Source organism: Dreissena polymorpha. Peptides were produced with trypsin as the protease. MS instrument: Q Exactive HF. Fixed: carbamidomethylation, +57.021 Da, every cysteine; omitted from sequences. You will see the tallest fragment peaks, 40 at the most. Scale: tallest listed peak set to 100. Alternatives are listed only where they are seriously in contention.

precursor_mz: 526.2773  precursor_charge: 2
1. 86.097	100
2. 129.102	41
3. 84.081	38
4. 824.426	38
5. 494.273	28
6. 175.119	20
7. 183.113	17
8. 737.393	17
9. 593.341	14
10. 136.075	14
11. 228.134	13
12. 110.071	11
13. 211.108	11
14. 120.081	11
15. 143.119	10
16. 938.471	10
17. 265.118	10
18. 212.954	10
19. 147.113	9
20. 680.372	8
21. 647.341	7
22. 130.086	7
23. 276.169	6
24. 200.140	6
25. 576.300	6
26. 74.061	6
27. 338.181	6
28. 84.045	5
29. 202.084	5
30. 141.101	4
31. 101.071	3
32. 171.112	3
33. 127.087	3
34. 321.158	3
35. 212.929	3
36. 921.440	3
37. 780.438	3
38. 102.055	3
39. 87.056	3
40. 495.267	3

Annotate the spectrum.
175.12 = y1; 338.18 = y2; 494.27 = y4; 593.34 = y5; 680.37 = y6; 737.39 = y7; 824.43 = y8; 938.47 = y9; 228.13 = b2; 321.16 = y2-17; 921.44 = y9-17; 211.11 = b2-17; 200.14 = a2; 202.08 = int. NS; 86.10 = Imm-L/I; 87.06 = Imm-N; 136.08 = Imm-Y

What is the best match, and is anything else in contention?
{"LNSGSVGVYR": "strong, 90%"}

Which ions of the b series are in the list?
b2.

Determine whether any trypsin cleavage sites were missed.
Zero missed sites.

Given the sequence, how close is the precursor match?
With a calculated m/z of 526.2802, the error comes to -5.5 ppm.

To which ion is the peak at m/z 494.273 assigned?
The signal at m/z 494.273 corresponds to y4, namely the last 4 residues (GVYR), charge 1+.